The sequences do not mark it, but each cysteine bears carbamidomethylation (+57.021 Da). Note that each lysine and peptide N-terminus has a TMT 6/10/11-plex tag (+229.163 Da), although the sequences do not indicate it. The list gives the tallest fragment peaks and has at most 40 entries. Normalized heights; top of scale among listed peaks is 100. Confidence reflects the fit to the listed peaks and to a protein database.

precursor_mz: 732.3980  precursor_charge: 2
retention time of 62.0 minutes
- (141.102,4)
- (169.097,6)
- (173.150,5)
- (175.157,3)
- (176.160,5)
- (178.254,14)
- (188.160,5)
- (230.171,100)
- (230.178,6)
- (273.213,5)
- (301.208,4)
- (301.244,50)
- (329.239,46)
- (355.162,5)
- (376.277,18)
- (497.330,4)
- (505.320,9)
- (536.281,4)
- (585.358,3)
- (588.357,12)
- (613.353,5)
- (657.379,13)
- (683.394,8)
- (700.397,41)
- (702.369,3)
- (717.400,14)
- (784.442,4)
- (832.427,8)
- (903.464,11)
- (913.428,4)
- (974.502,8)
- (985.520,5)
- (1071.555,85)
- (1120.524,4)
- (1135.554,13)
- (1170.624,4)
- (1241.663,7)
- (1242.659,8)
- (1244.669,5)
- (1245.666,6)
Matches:
- VPAADEM(ox)EK [firm]
Modifications: oxidation on M7 | Chemical formula: C57[13C]8H108N12[15N]2O21S | Intensity explained: 77% | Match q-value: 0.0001 | From protein: GCN5-related N-acetyltransferase (Dhaf_2853, B8FXF7) | Residues the ladder does not order: P2-A3, A4-D5, E6-M7
Assigned peaks: y1 376.28, y2 505.32, y8 1135.55, b1 329.24, b3 497.33, b5 683.39, y3-CH4SO 588.36, y4-CH4SO 717.40, y5-CH4SO 832.43, y6-CH4SO 903.46, y7-CH4SO 974.50, y8-CH4SO 1071.56, a1 301.24, prec-CH4SO²⁺ 700.40, int(PAAD) 355.16, cleaved tag 230.17

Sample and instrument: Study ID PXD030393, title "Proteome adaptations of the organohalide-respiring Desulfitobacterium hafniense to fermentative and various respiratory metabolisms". Origin (species): Desulfitobacterium hafniense DCB-2. Desulfitobacterium hafniense strain DCB-2 was grown in six conditions (pyruvate fermentation and five respiratory combinations of electron donors: pyruvate, lactate, H2; and acceptors: fumarate, the organohalide 3-chloro-4-hydroxyphenylacetate) to identify proteins linked to each energy metabolism. Triplicate cultures (18 samples) were split over two TMT10plex sets with a pooled bridge channel, each set fractionated into 12 OFF-Gel fractions. Sample conditions: strain: DCB-2; material: cells; extract: OFF-Gel peptide fraction; fraction: 01. The proteins underwent trypsin digestion. Acquisition: HCD on Orbitrap Fusion Lumos.